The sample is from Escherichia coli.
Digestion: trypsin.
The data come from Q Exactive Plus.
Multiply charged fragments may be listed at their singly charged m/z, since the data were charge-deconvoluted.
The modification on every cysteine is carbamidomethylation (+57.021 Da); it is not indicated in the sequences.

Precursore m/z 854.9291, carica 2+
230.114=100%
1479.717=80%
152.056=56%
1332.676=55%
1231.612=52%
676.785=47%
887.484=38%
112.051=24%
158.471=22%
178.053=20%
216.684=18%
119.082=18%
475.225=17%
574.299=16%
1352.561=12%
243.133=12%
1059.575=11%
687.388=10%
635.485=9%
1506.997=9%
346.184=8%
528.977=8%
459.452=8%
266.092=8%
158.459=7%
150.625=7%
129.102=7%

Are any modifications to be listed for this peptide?
No.

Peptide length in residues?
Length: 16 residues.

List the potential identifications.
1. TQFTGDTASLLVENGR (secure, 99%)

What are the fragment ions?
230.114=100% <b2>
1479.717=80% <y14>
152.056=56% <n/a>
1332.676=55% <y13>
1231.612=52% <y12>
676.785=47% <n/a>
887.484=38% <y8>
112.051=24% <n/a>
158.471=22% <n/a>
178.053=20% <n/a>
216.684=18% <n/a>
119.082=18% <n/a>
475.225=17% <y4>
574.299=16% <y5>
1352.561=12% <n/a>
243.133=12% <n/a>
1059.575=11% <y10>
687.388=10% <y6>
635.485=9% <n/a>
1506.997=9% <n/a>
346.184=8% <y3>
528.977=8% <n/a>
459.452=8% <n/a>
266.092=8% <n/a>
158.459=7% <n/a>
150.625=7% <n/a>
129.102=7% <n/a>

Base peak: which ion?
The ion b2 gives the peak at m/z 230.114; it corresponds to the first 2 residues (TQ), charge 1+.

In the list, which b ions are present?
b2.

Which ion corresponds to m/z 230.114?
m/z 230.114 corresponds to b2, i.e. the first 2 residues (TQ), charge 1+.

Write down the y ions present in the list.
y3, y4, y5, y6, y8, y10, y12, y13 and y14.